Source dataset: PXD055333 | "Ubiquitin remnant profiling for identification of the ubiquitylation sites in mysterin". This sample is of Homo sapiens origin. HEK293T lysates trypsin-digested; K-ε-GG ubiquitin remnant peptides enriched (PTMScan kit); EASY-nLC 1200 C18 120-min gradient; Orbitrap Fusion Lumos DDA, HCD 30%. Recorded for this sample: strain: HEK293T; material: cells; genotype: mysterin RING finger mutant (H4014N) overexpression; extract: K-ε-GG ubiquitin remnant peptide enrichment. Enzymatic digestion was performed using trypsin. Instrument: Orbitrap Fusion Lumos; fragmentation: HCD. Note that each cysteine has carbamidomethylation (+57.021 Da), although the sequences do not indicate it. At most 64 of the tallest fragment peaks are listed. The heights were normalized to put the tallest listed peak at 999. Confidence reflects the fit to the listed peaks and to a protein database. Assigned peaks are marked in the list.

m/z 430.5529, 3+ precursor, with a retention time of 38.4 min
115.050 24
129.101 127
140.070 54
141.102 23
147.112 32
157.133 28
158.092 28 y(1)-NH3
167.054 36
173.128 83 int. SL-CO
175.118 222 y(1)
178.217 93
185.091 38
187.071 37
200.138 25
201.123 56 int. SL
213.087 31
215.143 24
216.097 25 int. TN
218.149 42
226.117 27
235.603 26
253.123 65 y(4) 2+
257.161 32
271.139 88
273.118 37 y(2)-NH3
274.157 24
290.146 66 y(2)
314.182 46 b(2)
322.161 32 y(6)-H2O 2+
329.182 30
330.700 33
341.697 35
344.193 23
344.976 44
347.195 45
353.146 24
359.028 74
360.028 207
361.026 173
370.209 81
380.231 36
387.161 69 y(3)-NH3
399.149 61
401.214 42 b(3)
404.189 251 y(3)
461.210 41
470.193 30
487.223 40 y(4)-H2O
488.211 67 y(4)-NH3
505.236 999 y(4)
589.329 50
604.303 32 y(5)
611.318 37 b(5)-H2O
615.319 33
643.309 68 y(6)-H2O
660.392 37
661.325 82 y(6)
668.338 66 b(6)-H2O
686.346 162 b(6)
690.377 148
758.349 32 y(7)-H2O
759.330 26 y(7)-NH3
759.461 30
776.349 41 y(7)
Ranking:
1. AK(+114.04)SLDGVTNDR [0.99]
Modified residues: a diglycine remnant of ubiquitin on K2
Elemental formula: C51H88N18O21
Calculated monoisotopic mass: 1288.6371 Da
Precursor error: -0.2 ppm
Explained intensity: 57%
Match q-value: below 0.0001
From protein: 7-dehydrocholesterol reductase (DHCR7, Q9UBM7)
Protein positions: 12-22
Taxon: Homo sapiens
Observed mass: 1288.637 Da